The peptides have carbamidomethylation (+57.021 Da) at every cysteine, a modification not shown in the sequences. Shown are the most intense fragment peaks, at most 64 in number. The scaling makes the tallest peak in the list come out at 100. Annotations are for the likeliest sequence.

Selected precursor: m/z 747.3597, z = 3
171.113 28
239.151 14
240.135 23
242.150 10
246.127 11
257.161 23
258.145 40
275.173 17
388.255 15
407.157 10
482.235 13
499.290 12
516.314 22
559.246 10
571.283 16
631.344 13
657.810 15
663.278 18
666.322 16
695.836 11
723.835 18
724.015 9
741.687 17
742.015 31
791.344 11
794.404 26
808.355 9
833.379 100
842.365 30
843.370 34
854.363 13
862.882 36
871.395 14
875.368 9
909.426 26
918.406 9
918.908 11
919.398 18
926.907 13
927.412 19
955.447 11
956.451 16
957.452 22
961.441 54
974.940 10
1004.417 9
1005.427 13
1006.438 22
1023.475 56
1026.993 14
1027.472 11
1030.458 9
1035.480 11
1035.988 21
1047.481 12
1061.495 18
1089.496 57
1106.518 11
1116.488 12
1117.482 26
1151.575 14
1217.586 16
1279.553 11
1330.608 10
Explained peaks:
275.173  y2 +QK
388.255  y3 +L
516.314  y4 +Q
631.344  y5 +D
794.404  y6 +Y
909.426  y7 +D
1023.475  y8 +N
1151.575  y9 +K
1035.480  y16++
171.113  b2 +AV
571.283  b5 +EDR
833.379  b7 +FD
961.441  b8 +Q
1089.496  b9 +Q
1217.586  b10 +K
666.322  b11++ +N
723.835  b12++ +D
862.882  b14++ +YD
926.907  b15++ +Q
1047.481  b17++ +LQ
257.161  y2-H2O
258.145  y2-NH3
499.290  y4-NH3
695.836  y11-NH3++
657.810  b11-NH3++
854.363  b14-NH3++
974.940  b16-NH3++
1061.495  a9
741.687  prec-NH3+++
242.150  int QL
407.157  int YDQ
742.015  prec-NH3+++ isotope
927.412  b15++ isotope
1035.988  y16++ isotope
Best hit: AVEDRFDQQKNDYDQLQK
Estimated confidence: 0.99
Mass error: +3.0 ppm; Intensity explained: 65%; Bond coverage: 13 of 17; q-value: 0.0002; Precursor neutral mass: 2239.057 Da; Order not shown by the fragments: A1-V2, E3-R5, F6-D7

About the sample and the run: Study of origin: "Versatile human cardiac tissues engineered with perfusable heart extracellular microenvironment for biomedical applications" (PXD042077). Sampled organism(s): Sus scrofa domesticus. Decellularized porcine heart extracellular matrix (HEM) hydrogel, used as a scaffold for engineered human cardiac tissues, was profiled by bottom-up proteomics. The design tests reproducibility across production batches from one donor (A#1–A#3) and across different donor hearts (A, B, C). Sample conditions: material: decellularized heart extracellular matrix hydrogel. Proteolysis: trypsin. Instrument: Q Exactive HF (fragmentation by HCD).